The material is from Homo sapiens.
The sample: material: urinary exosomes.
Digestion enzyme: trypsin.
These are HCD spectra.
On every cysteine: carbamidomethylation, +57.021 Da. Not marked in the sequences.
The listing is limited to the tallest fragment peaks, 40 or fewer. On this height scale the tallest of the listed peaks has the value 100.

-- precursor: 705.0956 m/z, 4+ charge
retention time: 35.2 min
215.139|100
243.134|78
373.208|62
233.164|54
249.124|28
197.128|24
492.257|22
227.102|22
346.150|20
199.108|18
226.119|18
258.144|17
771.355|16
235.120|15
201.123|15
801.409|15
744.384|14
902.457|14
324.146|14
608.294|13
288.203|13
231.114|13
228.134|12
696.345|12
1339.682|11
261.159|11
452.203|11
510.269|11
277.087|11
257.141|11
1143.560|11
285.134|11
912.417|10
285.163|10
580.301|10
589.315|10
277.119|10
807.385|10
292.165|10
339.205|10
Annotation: y3 (373.21) | y4 (510.27) | y5 (696.35) | y9 (1143.56) | y11 (1339.68) | b2 (243.13) | y2-H2O (258.14) | y4-H2O (492.26) | y6-NH3 (807.39) | a2 (215.14) | int. PV (197.13) | int. PE-CO (199.11) | int. IS (201.12) | int. PE (227.10) | int. VQ (228.13) | int. FI-CO (233.16) | int. HP (235.12) | int. EF-CO (249.12) | int. FI (261.16) | int. M[Oxidation]E (277.09) | int. EF (277.12) | int. YK (292.17) | int. WH (324.15) | int. QWH (452.20)
Top candidate: IEFISTM[Oxidation]EGYKYPVYGVQWHPEK (fairly confident)
Modified residues: oxidation on M7
Error: +0.5 ppm
Explained intensity: 74%
Taxon: Homo sapiens
Measured neutral mass: 2816.353 Da